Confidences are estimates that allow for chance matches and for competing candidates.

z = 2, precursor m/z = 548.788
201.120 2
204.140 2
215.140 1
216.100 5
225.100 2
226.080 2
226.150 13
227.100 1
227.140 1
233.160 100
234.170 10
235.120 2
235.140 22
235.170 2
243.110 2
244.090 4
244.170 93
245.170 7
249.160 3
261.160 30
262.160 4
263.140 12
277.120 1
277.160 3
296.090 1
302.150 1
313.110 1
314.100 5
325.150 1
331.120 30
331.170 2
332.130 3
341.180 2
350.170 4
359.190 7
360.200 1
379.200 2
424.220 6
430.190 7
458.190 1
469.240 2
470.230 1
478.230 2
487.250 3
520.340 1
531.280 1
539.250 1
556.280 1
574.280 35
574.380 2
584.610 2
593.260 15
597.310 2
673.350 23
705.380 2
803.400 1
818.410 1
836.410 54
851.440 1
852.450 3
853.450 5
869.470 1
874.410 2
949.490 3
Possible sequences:
1. FIYVSQDPK (99%)
Modifications: none
Elemental formula: C52H77N11O15
Calculated monoisotopic mass: 1095.5601 Da
Explained intensity: 70%
Bond coverage: 7 of 8
Protein's organism: Rattus norvegicus
Observed mass: 1095.561 Da
Specificity: one end was not made by the enzyme
Fragment matches: 233.160 [a2] | 244.170 [y2] | 836.410 [y7] | 574.280 [y5] | 261.160 [b2] | 673.350 [y6] | 263.140 [internal YV] | 359.190 [y3] | 430.190 [internal VSQD] | 424.220 [b3] | 350.170 [internal YVS] | 244.090 [internal QD] | 949.490 [y8] | 487.250 [y4] | 341.180 [y3-H2O] | 469.240 [y4-H2O] | 235.120 [y4-H2O²⁺] | 478.230 [internal YVSQ] | 556.280 [y5-H2O] | 818.410 [y7-H2O] | 470.230 [y4-NH3] | 227.140 [y2-NH3]

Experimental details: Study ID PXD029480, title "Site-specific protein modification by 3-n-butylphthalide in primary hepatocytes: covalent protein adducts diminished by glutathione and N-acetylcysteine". Sample origin: Rattus norvegicus. The sample was digested using trypsin. Measured on Q Exactive HF-X.